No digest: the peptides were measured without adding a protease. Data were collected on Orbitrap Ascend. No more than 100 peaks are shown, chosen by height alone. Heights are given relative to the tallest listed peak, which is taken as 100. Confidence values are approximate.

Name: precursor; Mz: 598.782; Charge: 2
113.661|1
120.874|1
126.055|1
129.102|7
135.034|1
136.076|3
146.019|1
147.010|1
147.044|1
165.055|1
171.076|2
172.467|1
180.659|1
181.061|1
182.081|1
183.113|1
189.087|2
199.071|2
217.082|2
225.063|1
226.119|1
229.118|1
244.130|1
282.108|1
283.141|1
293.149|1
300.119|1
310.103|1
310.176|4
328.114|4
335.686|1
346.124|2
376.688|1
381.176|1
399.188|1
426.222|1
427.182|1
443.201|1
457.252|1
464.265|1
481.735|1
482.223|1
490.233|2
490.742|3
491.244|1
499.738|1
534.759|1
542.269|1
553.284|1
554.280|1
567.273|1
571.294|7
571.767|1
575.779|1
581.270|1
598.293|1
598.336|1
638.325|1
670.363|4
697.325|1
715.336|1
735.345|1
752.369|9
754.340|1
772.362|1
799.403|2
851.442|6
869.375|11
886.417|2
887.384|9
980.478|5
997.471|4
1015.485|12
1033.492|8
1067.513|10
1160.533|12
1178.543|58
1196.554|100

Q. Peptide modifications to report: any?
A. The answer is no.

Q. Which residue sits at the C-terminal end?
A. Tyrosine, i.e. Y.

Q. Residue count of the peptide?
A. Length: 10 residues.

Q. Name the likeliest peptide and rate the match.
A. ESEVNRGDKY (0.99)

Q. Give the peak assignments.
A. 136.08 immonium Y, 182.08 y1, 189.09 a2, 199.07 b2-18, 217.08 b2, 293.15 y2-17, 310.18 y2, 328.11 b3-18, 346.12 b3, 376.69 y6^2, 426.22 y7^2, 427.18 b4-18, 443.20 internal-NRGD, 457.25 internal-RGDK, 481.74 y8-18^2, 482.22 y4, 490.74 y8^2, 491.24 y8^2 iso1, 638.33 y5, 697.33 b6-18, 715.34 b6, 735.35 y6-17, 752.37 y6, 754.34 b7-18, 772.36 b7, 851.44 y7, 869.38 b8-18, 887.38 b8, 980.48 y8, 997.47 b9-18, 1015.49 b9, 1067.51 y9, 1196.55 prec

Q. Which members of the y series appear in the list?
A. y1, y2, y4, y5, y6, y7, y8 and y9.

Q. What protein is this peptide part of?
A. Kinesin-1 heavy chain (KIF5B, P33176), residues 20 to 29.

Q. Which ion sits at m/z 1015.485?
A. Assignment for m/z 1015.485: b9, i.e. the first 9 residues (ESEVNRGDK), charge 1+.

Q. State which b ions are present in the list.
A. b2, b3, b6, b7, b8 and b9.